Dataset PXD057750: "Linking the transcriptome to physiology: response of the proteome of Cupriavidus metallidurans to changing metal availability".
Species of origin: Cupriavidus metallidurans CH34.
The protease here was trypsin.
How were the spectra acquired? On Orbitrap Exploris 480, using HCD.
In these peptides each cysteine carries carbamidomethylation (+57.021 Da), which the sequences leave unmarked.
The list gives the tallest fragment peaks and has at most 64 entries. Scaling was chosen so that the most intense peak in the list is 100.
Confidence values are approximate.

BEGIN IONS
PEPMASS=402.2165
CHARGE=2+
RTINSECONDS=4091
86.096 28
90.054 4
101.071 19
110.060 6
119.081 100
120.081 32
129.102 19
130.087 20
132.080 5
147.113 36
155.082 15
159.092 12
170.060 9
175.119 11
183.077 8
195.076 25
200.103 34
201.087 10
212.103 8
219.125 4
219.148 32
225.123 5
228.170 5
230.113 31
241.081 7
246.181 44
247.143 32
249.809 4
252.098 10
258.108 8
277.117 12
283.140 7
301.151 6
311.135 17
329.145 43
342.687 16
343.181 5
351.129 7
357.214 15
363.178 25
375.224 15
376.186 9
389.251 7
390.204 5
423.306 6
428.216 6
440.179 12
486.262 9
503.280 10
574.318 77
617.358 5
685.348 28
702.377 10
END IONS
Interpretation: TQAQEVK (confidence 99%)
Elemental formula: C33H58N10O13
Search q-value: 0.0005
Protein match: Trigger factor (tig, Q1LM61)
Termini: one end was not made by the enzyme
Residues the ladder does not order: none
What each peak is:
mz,ion
101.07,Imm-Q
129.10,y1-H2O+
130.09,y1-NH3+
147.11,y1+
212.10,b2-H2O+
228.17,y2-H2O+
230.11,b2+
246.18,y2+
283.14,b3-H2O+
301.15,b3+
311.14,int AQE-H2O
329.15,int AQE
342.69,y6-H2O++
343.18,y6-NH3++
357.21,y3-H2O+
375.22,y3+
428.22,int AQEV
503.28,y4+
574.32,y5+
685.35,y6-NH3+
702.38,y6+